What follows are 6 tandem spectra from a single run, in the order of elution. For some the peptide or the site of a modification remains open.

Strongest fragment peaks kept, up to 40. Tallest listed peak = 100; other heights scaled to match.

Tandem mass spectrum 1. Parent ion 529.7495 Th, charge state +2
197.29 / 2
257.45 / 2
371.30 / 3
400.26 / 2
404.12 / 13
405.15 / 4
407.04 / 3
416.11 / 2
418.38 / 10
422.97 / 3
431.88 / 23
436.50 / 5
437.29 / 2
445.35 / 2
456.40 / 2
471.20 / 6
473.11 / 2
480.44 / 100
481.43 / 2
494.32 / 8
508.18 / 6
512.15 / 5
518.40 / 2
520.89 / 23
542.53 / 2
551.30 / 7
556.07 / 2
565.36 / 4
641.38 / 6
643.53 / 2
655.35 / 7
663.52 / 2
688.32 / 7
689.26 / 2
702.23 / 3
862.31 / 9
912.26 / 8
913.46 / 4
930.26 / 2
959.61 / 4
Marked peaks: y3 = 404.12 | y4 = 551.30 | y5 = 688.32 | y6 = 862.31 | y6++ = 431.88 | y7 = 959.61 | y7++ = 480.44 | b3 = 371.30 | b4 = 508.18 | b5 = 655.35 | b7 = 912.26 | precursor-H2O++ = 520.89 | y3 iso1 = 405.15 | y5 iso1 = 689.26
Suggested sequence: VPC(pam)HFPC(cam)K (90%)
Formula: C47H71N13O11S2; Intensity explained: 71%; Protein's organism: Homo sapiens; Order taken from the database: P6-C7

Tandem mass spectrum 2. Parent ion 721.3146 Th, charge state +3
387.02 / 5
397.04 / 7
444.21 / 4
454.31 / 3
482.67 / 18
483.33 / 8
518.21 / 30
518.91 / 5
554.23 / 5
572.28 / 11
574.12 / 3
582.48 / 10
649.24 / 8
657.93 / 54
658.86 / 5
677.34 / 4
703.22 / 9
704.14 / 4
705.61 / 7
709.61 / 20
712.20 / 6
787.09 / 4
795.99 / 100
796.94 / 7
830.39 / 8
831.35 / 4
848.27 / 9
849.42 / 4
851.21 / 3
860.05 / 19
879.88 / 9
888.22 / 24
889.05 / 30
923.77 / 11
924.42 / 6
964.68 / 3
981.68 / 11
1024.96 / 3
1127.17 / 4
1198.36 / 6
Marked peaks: y6 = 677.34 | y8++ = 454.31 | y9++ = 482.67 | y10++ = 518.21 | y11++ = 582.48 | y12++ = 657.93 | y14++ = 795.99 | y15++ = 860.05 | y16++ = 888.22 | y17++ = 923.77 | y18++ = 981.68 | y19++ = 1024.96 | b4 = 387.02 | b5 = 444.21 | b8 = 848.27 | b10 = 1127.17 | b11 = 1198.36 | b6-H2O = 554.23 | b8-H2O = 830.39 | b6 or y5-H2O = 572.28 | b8 iso1 = 849.42
Suggested sequence: LSDAGQYLC(triox)QAGDDSNSNKK (90%)
Formula: C85H136N26O38S; Intensity explained: 69%; Protein's organism: Homo sapiens; Order taken from the database: Y7-L8, S15-K20

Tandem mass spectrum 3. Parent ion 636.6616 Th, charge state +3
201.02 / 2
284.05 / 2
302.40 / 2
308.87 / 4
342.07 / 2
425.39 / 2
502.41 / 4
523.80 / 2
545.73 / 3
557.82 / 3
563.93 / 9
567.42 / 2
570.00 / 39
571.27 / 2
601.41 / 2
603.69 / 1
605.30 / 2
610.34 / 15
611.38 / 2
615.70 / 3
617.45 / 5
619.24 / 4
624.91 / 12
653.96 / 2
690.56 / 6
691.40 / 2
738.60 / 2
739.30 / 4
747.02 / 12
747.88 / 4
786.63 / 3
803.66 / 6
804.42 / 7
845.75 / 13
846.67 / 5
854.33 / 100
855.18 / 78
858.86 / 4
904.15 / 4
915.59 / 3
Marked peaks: y4 = 502.41 | y5 = 617.45 | y10++ = 610.34 | y11++ = 690.56 | y14++ = 854.33 | y14+++ = 570.00 | y15++ = 904.15 | b3 = 302.40 | b7 = 786.63 | b14++ = 803.66 | y10-H2O++ = 601.41 | y14-H2O++ = 845.75 | b8-H2O = 915.59
Suggested sequence: TVTINC(cam)PFKTEN(deam)AQKR (85%) / TVTINC(cam)PFKTENAQ(deam)KR (5%)
The site of the modification is ambiguous.
Formula: C81H134N24O27S; Intensity explained: 54%; Protein's organism: Homo sapiens; Order taken from the database: I4-N5, F8-E11, A13-Q14, K15-R16

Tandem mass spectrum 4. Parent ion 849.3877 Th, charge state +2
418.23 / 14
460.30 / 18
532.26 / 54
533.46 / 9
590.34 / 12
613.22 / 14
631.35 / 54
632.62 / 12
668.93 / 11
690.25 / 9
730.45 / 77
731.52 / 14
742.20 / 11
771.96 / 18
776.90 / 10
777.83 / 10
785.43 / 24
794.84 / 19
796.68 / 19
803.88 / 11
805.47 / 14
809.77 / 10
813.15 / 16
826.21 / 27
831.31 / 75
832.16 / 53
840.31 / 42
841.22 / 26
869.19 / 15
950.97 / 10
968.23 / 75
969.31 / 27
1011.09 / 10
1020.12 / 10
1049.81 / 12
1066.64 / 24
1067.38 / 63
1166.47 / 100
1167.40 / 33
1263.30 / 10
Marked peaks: y4 = 418.23 | y5 = 532.26 | y6 = 631.35 | y7 = 730.45 | y15++ = 785.43 | b8 = 869.19 | b9 = 968.23 | b10 = 1067.38 | b11 = 1166.47 | precursor-H2O++ = 840.31 | y7 iso1 = 731.52 | b9 iso1 = 969.31 | b11 iso1 = 1167.40
Suggested sequence: QSSGENC(triox)DVVVNTLGK (35%) / something unlisted (65%)

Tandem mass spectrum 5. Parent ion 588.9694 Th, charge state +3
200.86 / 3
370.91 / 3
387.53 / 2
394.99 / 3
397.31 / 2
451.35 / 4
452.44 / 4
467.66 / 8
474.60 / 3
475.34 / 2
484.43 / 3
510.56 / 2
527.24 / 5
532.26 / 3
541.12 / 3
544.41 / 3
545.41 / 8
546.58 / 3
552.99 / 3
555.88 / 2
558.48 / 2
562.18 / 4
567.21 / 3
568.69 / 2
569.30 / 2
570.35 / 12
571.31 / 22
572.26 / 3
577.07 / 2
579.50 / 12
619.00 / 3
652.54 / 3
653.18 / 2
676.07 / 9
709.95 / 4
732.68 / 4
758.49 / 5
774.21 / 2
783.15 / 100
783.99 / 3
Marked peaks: y10++ = 619.00 | y11++ = 676.07 | y13++ = 783.15 | y5-H2O = 571.31
Suggested sequence: TVTINC(pam)PFKTENAQK (55%) / something unlisted (45%)

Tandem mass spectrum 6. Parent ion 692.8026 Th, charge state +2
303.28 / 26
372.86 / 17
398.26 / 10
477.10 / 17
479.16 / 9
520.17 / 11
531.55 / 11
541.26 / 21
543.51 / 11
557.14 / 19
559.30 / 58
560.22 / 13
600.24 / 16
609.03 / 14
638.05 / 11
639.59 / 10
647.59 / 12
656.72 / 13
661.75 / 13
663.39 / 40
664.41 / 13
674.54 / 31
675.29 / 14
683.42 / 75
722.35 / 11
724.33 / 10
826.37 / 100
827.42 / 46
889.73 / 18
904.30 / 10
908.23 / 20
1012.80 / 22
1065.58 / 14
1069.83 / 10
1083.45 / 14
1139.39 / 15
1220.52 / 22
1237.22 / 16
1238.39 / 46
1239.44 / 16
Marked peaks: y3 = 303.28 | y4 = 477.10 | y5 = 663.39 | y6 = 826.37 | b5 = 559.30 | b6 = 722.35 | b7 = 908.23 | b9 = 1139.39 | b10 = 1238.39 | b5-H2O = 541.26 | b10-H2O = 1220.52 | precursor-H2O++ = 683.42 | b5 iso1 = 560.22 | y5 iso1 = 664.41 | y6 iso1 = 827.42 | b10 iso1 = 1239.44
Suggested sequence: ADEGWYWC(pam)GVK (90%)
Formula: C64H85N15O18S; Intensity explained: 62%; Protein's organism: Homo sapiens; Order taken from the database: A1-W5

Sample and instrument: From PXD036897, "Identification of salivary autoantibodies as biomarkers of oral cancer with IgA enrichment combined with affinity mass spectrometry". This sample is of Homo sapiens origin. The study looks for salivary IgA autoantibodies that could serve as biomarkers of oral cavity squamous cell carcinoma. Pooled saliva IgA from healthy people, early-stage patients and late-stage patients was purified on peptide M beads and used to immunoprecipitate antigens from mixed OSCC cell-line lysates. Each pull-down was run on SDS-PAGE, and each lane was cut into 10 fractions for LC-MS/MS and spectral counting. The sample: run type: fraction series; strain: OECM-1 and SCC4 cell lysate (mixed); material: antigens immunoprecipitated with salivary IgA; treatment: pull-down with pooled salivary IgA (peptide M beads); extract: SDS-PAGE in-gel tryptic digest; fraction: gel slice 04. Peptides were generated by digestion with trypsin. Run on LTQ Orbitrap XL, fragmented with CID. The fragment scans are low resolution (about ±0.5 m/z).